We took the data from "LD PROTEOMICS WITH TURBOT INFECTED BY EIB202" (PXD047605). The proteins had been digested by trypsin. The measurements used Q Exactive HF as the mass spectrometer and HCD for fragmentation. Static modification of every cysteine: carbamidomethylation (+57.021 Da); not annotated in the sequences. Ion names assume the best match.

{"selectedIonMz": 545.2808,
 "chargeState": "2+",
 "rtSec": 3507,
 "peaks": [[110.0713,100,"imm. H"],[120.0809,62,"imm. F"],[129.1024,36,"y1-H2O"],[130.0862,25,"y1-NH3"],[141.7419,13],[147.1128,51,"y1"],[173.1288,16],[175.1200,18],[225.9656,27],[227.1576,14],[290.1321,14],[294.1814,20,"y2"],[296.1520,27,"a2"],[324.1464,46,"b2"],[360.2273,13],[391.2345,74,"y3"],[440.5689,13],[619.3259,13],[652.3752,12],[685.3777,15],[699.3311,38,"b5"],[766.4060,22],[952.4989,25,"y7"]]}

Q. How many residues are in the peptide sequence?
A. 8 residues.

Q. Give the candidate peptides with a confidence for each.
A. HWLFDPFK [very high]

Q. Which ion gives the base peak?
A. m/z 110.0713 is assigned as imm. H, that is, the immonium ion of histidine.

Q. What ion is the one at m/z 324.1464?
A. At m/z 324.1464: b2, corresponding to the first 2 residues (HW), charge 1+.